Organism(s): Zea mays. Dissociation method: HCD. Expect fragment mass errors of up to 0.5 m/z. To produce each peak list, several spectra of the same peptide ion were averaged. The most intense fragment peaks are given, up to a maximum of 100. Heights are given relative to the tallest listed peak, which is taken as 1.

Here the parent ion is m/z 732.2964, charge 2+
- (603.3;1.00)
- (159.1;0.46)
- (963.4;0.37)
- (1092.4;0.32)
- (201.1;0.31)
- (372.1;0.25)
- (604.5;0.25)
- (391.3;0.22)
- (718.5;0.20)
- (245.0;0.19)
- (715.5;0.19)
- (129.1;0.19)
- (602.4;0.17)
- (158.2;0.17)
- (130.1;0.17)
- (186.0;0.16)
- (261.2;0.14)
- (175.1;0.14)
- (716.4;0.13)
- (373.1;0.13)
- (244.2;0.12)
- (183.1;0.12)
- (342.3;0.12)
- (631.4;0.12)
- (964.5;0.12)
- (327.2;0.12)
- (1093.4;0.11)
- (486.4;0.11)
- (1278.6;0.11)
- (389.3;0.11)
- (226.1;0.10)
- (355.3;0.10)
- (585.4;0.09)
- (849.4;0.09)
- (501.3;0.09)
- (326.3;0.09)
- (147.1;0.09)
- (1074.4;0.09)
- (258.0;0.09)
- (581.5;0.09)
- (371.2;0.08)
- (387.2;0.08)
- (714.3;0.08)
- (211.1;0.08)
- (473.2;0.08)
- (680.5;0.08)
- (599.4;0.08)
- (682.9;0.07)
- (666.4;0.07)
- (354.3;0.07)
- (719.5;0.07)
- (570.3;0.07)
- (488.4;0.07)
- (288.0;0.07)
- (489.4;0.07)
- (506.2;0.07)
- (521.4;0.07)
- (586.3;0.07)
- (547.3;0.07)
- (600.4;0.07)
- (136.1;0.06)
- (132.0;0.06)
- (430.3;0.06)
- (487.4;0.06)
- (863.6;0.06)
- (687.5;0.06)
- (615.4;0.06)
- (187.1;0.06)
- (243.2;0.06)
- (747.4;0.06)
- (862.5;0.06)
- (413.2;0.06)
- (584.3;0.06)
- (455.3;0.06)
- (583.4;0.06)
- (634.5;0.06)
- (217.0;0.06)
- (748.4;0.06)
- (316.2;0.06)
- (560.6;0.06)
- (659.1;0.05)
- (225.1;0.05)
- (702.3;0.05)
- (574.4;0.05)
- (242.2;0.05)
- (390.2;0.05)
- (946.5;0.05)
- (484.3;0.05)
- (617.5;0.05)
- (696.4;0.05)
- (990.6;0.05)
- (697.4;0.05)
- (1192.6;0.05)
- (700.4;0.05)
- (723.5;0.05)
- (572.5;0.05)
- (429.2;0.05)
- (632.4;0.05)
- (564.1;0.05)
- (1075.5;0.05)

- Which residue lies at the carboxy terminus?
  It is arginine (R).

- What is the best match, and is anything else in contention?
  NAWENMDPDSER
Probability: 99%

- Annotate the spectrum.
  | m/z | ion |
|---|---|
| 175.1 | y1 |
| 391.3 | y3 |
| 506.2 | y4 |
| 603.3 | y5 |
| 718.5 | y6 |
| 849.4 | y7 |
| 963.4 | y8 |
| 1092.4 | y9 |
| 1278.6 | y10 |
| 186.0 | b2 |
| 372.1 | b3 |
| 501.3 | b4 |
| 615.4 | b5 |
| 700.4 | y6-H2O |
| 1074.4 | y9-H2O |
| 354.3 | b3-H2O |
| 355.3 | b3-NH3 |
| 484.3 | b4-NH3 |
| 158.2 | a2 or y1-NH3 |
| 159.1 | imm W |
| 604.5 | y5 M+1 |
| 719.5 | y6 M+1 |
| 964.5 | y8 M+1 |
| 1093.4 | y9 M+1 |

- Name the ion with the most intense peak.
  The m/z 603.3 peak is y5, meaning the last 5 residues (PDSER), charge 1+.